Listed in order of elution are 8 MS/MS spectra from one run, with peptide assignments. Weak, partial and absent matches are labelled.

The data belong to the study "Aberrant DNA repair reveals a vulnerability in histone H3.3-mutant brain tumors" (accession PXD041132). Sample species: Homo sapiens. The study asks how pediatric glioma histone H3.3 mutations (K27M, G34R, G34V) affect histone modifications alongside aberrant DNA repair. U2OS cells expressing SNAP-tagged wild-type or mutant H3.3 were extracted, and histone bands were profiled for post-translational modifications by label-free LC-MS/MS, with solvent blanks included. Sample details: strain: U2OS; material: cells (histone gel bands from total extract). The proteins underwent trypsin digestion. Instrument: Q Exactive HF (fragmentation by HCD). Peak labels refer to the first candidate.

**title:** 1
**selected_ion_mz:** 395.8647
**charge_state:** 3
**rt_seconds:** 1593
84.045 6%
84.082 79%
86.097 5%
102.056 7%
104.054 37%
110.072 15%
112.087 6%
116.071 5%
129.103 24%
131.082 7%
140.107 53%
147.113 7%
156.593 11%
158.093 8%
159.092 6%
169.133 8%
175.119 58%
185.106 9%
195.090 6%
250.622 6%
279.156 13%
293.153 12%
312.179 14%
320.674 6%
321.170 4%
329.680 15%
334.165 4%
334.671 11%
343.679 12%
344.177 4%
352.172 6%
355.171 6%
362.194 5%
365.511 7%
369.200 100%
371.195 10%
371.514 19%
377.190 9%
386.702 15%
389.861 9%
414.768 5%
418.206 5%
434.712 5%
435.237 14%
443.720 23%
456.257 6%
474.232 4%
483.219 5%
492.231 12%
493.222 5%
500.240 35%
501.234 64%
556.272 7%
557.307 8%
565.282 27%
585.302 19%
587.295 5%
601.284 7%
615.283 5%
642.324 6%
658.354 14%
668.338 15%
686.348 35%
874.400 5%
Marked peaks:
* 84.045 = Imm-E-H2O
* 84.082 = Imm-K-NH3
* 102.056 = Imm-E
* 104.054 = Imm-M
* 110.072 = Imm-H
* 112.087 = Imm-R-NH3
* 156.593 = y(2)++
* 158.093 = y(1)-NH3
* 175.119 = y(1)
* 185.106 = y(3)++
* 195.090 = int GH
* 250.622 = y(4)++
* 293.153 = b(4)++
* 312.179 = y(2)
* 334.671 = b(5)-H2O++
* 343.679 = b(5)++
* 352.172 = y(3)-NH3
* 369.200 = y(3)
* 389.861 = precursor-H2O+++
* 434.712 = y(7)-H2O++
* 443.720 = y(7)++
* 456.257 = b(3)
* 483.219 = y(4)-NH3
* 492.231 = y(8)-H2O++
* 500.240 = y(4)
* 501.234 = y(8)++
* 557.307 = a(4)
* 585.302 = b(4)
* 601.284 = y(5)
* 658.354 = a(5)
* 668.338 = b(5)-H2O
* 686.348 = b(5)
Top candidate: (+56.03)-KDRETMGHR
Est. probability: 60%
Alternatives: K(+56.03)DRETMGHR (25%)
Positional isomers that this scan does not fully resolve.
Neutral mass: 1184.572 Da

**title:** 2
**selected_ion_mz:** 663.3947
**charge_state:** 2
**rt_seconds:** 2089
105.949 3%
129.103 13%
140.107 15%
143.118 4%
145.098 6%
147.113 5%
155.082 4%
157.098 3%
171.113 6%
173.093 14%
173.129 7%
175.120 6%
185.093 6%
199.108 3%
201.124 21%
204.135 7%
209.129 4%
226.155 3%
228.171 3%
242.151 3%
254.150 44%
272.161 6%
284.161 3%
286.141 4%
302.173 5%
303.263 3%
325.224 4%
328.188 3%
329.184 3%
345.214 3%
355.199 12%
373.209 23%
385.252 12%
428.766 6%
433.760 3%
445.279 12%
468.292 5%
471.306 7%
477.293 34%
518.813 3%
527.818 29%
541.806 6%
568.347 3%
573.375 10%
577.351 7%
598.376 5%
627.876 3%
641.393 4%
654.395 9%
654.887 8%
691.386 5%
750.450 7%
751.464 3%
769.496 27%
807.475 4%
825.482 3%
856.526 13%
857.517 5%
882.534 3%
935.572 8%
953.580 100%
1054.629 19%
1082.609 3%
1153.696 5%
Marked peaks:
* 129.103 = y(1)-H2O
* 145.098 = a(2)
* 147.113 = y(1)
* 155.082 = b(2)-H2O
* 157.098 = int PS-CO
* 171.113 = int TP-CO
* 173.093 = b(2)
* 173.129 = int TV-CO
* 185.093 = int PS
* 199.108 = int TP
* 201.124 = int TV
* 204.135 = y(2)
* 228.171 = int VK
* 242.151 = int GK(+56.03)
* 254.150 = b(3)-H2O
* 272.161 = b(3)
* 284.161 = int SPV
* 286.141 = int TPS
* 302.173 = int TVT
* 325.224 = int PVK
* 345.214 = a(4)
* 355.199 = b(4)-H2O
* 373.209 = b(4)
* 385.252 = y(7)++
* 428.766 = y(8)++
* 445.279 = y(4)
* 468.292 = y(9)-H2O++
* 477.293 = y(9)++
* 518.813 = y(10)-H2O++
* 527.818 = y(10)++
* 568.347 = y(11)-H2O++
* 573.375 = y(5)
* 577.351 = y(11)++
* 627.876 = y(12)++
* 654.395 = precursor-H2O++
* 654.887 = precursor-NH3++
* 769.496 = y(7)
* 856.526 = y(8)
* 935.572 = y(9)-H2O
* 953.580 = y(9)
* 1054.629 = y(10)
* 1153.696 = y(11)
Top candidate: ATVTPSPVKGK(+56.03)GK
Est. probability: 85%
Alternatives: something unlisted (15%)
Molecular formula: C59H104N16O18 | Intensity explained: 83% | From protein: Nuclear ubiquitous casein and cyclin-dependent kinase substrate 1 (NUCKS1, Q9H1E3) | Neutral mass: 1324.775 Da

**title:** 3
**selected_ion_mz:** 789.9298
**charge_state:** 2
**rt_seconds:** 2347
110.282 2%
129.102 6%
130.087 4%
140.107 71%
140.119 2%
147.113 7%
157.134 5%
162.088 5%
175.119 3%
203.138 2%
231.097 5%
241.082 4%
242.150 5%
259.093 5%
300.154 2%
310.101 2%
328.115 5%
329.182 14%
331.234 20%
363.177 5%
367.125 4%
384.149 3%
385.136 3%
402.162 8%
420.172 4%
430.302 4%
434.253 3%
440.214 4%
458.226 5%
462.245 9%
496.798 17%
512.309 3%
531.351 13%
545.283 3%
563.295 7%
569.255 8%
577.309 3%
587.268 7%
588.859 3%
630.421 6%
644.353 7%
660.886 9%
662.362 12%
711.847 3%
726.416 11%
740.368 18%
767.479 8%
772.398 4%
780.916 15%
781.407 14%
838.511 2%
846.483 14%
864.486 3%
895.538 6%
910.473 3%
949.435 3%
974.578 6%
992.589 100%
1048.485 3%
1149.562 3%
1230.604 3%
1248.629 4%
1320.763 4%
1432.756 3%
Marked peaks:
* 129.102 = y(1)-H2O
* 130.087 = y(1)-NH3
* 147.113 = y(1)
* 231.097 = a(2)
* 241.082 = b(2)-H2O
* 242.150 = int GK(+56.03)
* 259.093 = b(2)
* 328.115 = b(3)-H2O
* 329.182 = int SGK(+56.03)
* 331.234 = y(2)
* 363.177 = int PGAH
* 385.136 = b(4)-H2O
* 430.302 = y(3)
* 458.226 = int ESGK(+56.03)
* 462.245 = int PGAHV
* 496.798 = y(9)++
* 531.351 = y(4)
* 563.295 = int PGAHVT
* 569.255 = b(5)-H2O
* 587.268 = b(5)
* 588.859 = y(10)++
* 630.421 = y(5)
* 660.886 = y(12)++
* 767.479 = y(6)
* 780.916 = precursor-H2O++
* 838.511 = y(7)
* 895.538 = y(8)
* 949.435 = b(9)
* 974.578 = y(9)-H2O
* 992.589 = y(9)
* 1149.562 = b(11)
* 1230.604 = b(12)-H2O
* 1248.629 = b(12)
* 1320.763 = y(12)
* 1432.756 = b(13)
Top candidate: EESGK(+56.03)PGAHVTVK(+56.03)K
Est. probability: 90%
Alternatives: n/a
Molecular formula: C69H115N19O23 | Intensity explained: 60% | From protein: Heterogeneous nuclear ribonucleoproteins A2/B1 (HNRNPA2B1, P22626) | Neutral mass: 1577.845 Da

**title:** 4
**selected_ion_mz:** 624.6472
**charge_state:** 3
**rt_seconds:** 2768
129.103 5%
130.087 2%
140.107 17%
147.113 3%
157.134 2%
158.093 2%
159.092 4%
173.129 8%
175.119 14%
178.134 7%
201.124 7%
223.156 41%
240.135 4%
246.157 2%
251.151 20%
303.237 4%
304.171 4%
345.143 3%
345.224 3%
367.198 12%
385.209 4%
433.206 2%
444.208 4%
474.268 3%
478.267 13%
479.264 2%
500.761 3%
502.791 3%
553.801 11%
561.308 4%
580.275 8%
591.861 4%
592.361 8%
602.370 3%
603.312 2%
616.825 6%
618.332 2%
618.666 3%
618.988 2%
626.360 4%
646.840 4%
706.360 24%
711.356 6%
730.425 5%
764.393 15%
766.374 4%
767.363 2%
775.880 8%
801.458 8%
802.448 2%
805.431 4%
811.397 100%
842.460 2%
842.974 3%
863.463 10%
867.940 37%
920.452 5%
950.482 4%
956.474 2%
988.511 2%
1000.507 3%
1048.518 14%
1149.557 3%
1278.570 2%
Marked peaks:
* 158.093 = y(1)-NH3
* 175.119 = y(1)
* 223.156 = a(2)
* 246.157 = y(2)
* 251.151 = b(2)
* 345.224 = y(3)
* 474.268 = y(4)
* 553.801 = y(8)++
* 580.275 = b(5)
* 603.312 = y(5)
* 646.840 = y(10)++
* 711.356 = y(11)++
* 766.374 = y(6)
* 767.363 = y(12)-NH3++
* 775.880 = y(12)++
* 811.397 = y(13)++
* 867.940 = y(14)++
Top candidate: HIAEEADRK(+56.03)YEEVAR
Est. probability: 90%
Alternatives: n/a
Molecular formula: C80H126N24O28 | Intensity explained: 51% | Neutral mass: 1870.920 Da

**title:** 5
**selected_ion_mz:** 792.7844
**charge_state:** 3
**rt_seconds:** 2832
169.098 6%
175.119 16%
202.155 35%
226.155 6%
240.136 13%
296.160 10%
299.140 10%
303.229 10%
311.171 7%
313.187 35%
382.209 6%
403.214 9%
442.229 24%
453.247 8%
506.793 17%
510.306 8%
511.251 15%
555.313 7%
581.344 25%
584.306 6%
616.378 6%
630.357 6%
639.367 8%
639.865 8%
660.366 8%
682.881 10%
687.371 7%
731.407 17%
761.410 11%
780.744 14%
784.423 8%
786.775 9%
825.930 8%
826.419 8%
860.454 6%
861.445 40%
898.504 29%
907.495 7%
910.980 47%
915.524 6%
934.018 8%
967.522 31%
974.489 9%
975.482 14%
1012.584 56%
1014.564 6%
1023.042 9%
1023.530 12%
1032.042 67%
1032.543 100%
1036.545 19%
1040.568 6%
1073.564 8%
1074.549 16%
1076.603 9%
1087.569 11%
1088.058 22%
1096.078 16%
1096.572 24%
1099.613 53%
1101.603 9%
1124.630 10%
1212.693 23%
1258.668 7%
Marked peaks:
* 175.119 = y(1)
* 226.155 = b(2)
* 240.136 = int PAA
* 311.171 = int PAAA
* 382.209 = int PAAAA
* 453.247 = int PAAAAA
* 506.793 = y(9)++
* 510.306 = b(6)
* 581.344 = b(7)
* 584.306 = int PGTAEK
* 630.357 = b(14)-H2O++
* 639.367 = b(14)++
* 639.865 = b(14)++ isotope
* 660.366 = y(6)
* 682.881 = b(15)++
* 731.407 = y(7)
* 786.775 = precursor-H2O+++
* 898.504 = y(17)++
* 907.495 = b(11)
* 915.524 = y(8)
* 934.018 = y(18)++
* 1012.584 = y(9)
* 1032.042 = y(21)-NH3++
* 1032.543 = y(21)-NH3++ isotope
* 1036.545 = b(12)
* 1040.568 = y(21)++
* 1099.613 = y(10)
* 1101.603 = b(23)++
* 1124.630 = y(23)++
* 1212.693 = y(11)
Top candidate: KPAAAAAPGTAEKLSPK(+56.03)AATLAER
Est. probability: 90%
Alternatives: n/a
Molecular formula: C104H178N30O33 | Intensity explained: 53% | From protein: Serpin H1 (SERPINH1, P50454) | Neutral mass: 2375.331 Da

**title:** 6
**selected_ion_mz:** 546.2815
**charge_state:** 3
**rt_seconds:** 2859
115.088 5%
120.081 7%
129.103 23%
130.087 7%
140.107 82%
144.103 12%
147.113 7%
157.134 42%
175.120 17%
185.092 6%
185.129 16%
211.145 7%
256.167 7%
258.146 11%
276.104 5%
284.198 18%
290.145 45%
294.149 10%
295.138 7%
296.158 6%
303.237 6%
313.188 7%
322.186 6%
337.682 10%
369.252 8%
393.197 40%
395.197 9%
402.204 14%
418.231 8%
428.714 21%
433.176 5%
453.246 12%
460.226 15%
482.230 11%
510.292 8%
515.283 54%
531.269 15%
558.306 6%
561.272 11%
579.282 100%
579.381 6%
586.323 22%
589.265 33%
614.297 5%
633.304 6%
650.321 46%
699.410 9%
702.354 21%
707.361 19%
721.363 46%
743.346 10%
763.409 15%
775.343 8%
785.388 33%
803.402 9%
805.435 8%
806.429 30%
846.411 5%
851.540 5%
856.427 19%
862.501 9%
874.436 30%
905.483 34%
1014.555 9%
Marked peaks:
* 129.103 = y(1)-H2O
* 130.087 = y(1)-NH3
* 147.113 = y(1)
* 157.134 = int AL-CO
* 185.092 = int PS
* 185.129 = int AL
* 256.167 = int ALA
* 258.146 = y(5)-CH4SO++
* 290.145 = y(5)++
* 294.149 = y(2)
* 295.138 = b(4)++
* 393.197 = b(6)-H2O++
* 395.197 = y(3)
* 402.204 = b(6)++
* 418.231 = y(4)-CH4SO
* 428.714 = b(7)-H2O++
* 433.176 = int PSTM(+15.99)
* 460.226 = b(3)
* 482.230 = y(4)
* 515.283 = y(5)-CH4SO
* 561.272 = y(5)-H2O
* 579.282 = y(5)
* 586.323 = y(6)-CH4SO
* 589.265 = b(4)
* 650.321 = y(6)
* 699.410 = y(7)-CH4SO
* 702.354 = b(5)
* 763.409 = y(7)
* 785.388 = b(6)-H2O
* 803.402 = b(6)
* 856.427 = b(7)-H2O
* 874.436 = b(7)
Top candidate: MQK(+72.02)EITALAPSTM(+15.99)K
Est. probability: 50%
Alternatives: something unlisted (50%)
Neutral mass: 1635.823 Da

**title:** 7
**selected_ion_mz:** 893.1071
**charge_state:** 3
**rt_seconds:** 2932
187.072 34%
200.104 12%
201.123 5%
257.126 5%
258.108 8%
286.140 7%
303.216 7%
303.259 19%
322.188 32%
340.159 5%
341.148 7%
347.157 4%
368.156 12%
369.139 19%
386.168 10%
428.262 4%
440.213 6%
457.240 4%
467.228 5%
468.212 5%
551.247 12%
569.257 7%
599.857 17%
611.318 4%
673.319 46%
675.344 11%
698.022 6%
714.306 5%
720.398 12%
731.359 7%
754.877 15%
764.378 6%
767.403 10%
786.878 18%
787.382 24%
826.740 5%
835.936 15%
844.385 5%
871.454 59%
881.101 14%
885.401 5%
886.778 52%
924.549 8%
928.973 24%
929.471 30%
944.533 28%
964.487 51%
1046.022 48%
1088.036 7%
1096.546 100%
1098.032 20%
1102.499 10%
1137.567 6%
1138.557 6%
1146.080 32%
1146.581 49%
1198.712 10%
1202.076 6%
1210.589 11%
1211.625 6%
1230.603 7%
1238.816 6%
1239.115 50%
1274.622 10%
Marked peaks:
* 187.072 = int GE
* 200.104 = b(2)
* 201.123 = int VT
* 257.126 = b(3)
* 258.108 = int AGE
* 286.140 = int GEV
* 322.188 = y(2)
* 368.156 = b(4)-H2O
* 369.139 = b(4)-NH3
* 386.168 = b(4)
* 467.228 = b(5)-H2O
* 468.212 = b(5)-NH3
* 569.257 = b(6)-NH3
* 675.344 = y(11)++
* 720.398 = y(6)
* 767.403 = y(12)++
* 835.936 = y(13)++
* 871.454 = y(14)++
* 886.778 = precursor-H2O+++
* 928.973 = y(15)++
* 929.471 = y(15)++ isotope
* 964.487 = y(16)++
* 1046.022 = y(17)++
* 1088.036 = y(18)-NH3++
* 1096.546 = y(18)++
* 1137.567 = y(19)-NH3++
* 1146.080 = y(19)++
* 1146.581 = y(19)++ isotope
* 1202.076 = y(20)-NH3++
* 1210.589 = y(20)++
* 1230.603 = y(21)-NH3++
* 1239.115 = y(21)++
* 1274.622 = y(22)++
Top candidate: QAGEVTYADAHK(+56.03)ERTNEGVIEFR as its M+1 isotope
Est. probability: 90%
Alternatives: n/a
Molecular formula: C115H178N34O40 | Intensity explained: 69% | From protein: Serine/arginine-rich splicing factor 6 (SRSF6, Q13247) | Neutral mass: 2676.299 Da (M+1 peak)

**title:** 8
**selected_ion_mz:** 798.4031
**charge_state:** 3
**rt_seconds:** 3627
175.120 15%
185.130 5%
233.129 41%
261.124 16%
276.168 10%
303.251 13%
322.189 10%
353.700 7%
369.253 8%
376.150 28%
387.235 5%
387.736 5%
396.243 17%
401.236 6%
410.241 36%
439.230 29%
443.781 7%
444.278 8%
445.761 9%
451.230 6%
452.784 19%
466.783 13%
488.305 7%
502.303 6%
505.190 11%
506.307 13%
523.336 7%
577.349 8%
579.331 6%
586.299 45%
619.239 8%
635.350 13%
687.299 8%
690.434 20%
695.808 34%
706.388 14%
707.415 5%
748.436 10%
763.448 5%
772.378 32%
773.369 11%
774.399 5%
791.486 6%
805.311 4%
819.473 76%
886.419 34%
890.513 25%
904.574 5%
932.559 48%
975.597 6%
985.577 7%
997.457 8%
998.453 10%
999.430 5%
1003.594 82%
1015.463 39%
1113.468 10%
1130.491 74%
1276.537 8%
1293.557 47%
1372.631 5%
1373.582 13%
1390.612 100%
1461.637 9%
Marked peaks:
* 175.120 = y(1)
* 185.130 = b(2)
* 233.129 = int PY-CO
* 261.124 = int PY
* 276.168 = y(2)
* 322.189 = int K(+56.03)H
* 369.253 = b(3)
* 376.150 = int PYD
* 401.236 = b(6)-H2O++
* 410.241 = b(6)++
* 439.230 = y(3)
* 451.230 = int HK(+56.03)E
* 466.783 = b(7)++
* 488.305 = b(4)-H2O
* 502.303 = b(8)++
* 505.190 = int PYDE
* 506.307 = b(4)
* 577.349 = int AK(+56.03)HK(+56.03)
* 586.299 = y(4)
* 619.239 = int PYDEN
* 635.350 = int K(+56.03)HK(+56.03)E
* 687.299 = y(10)-NH3++
* 690.434 = b(5)
* 695.808 = y(10)++
* 772.378 = y(5)
* 819.473 = b(6)
* 886.419 = y(6)
* 932.559 = b(7)
* 975.597 = a(8)
* 985.577 = b(8)-H2O
* 997.457 = y(7)-H2O
* 1003.594 = b(8)
* 1015.463 = y(7)
* 1113.468 = y(8)-NH3
* 1130.491 = y(8)
* 1276.537 = y(9)-NH3
* 1293.557 = y(9)
* 1373.582 = y(10)-NH3
* 1390.612 = y(10)
* 1461.637 = y(11)
Top candidate: LAK(+56.03)HK(+56.03)ELAPYDENWFYTR
Est. probability: 90%
Alternatives: n/a
Molecular formula: C113H161N27O31 | Intensity explained: 82% | From protein: Small ribosomal subunit protein eS19 (RPS19, P39019) | Neutral mass: 2392.187 Da